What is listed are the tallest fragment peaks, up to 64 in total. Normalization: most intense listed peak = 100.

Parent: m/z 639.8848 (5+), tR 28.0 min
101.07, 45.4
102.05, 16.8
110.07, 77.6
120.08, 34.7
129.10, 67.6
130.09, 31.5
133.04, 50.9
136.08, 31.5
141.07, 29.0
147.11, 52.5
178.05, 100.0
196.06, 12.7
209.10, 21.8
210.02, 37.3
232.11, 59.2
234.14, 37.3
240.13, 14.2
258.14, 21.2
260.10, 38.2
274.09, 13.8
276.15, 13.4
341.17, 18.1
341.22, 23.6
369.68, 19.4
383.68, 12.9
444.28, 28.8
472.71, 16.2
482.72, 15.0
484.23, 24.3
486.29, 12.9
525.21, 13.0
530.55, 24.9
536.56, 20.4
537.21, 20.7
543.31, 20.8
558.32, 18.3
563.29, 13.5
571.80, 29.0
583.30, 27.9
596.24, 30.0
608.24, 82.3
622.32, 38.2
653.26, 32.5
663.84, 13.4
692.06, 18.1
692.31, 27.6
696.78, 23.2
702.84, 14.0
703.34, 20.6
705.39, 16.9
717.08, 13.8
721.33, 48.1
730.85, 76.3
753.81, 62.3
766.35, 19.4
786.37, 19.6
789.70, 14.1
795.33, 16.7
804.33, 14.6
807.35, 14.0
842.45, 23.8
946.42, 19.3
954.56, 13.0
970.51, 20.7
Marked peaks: 147.11 y1; 234.14 y2; 444.28 y4; 558.32 y5; 705.39 y6; 842.45 y7; 970.51 y9; 571.80 y11 2+; 622.32 y12 2+; 730.85 y14 2+; 807.35 b7; 472.71 b8 2+; 696.78 b12 2+; 753.81 b13 2+; 804.33 b14 2+; 129.10 y1-H2O; 130.09 y1-NH3; 786.37 y15-NH3 2+; 795.33 b14-H2O 2+; 101.07 immonium Q; 102.05 immonium E; 110.07 immonium H; 120.08 immonium F; 133.04 immonium C(cam)
Likeliest peptide: GDH(+57.02)GFHVHEFGDNTQGC(+57.02)TTAGAHFNPLSK
ID confidence: 25%
Alternatives: GDHGFH(+57.02)VHEFGDNTQGC(+57.02)TTAGAHFNPLSK - 25%; (+57.02)-GDHGFHVHEFGDNTQGC(+57.02)TTAGAHFNPLSK - 10%; GDHGFHVH(+57.02)EFGDNTQGC(+57.02)TTAGAHFNPLSK - 5%

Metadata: Species sampled: Equus caballus. Sample conditions: material: pregnant mare serum gonadotropin product; product: company B. Proteins were proteolysed with trypsin. The instrument was Q Exactive.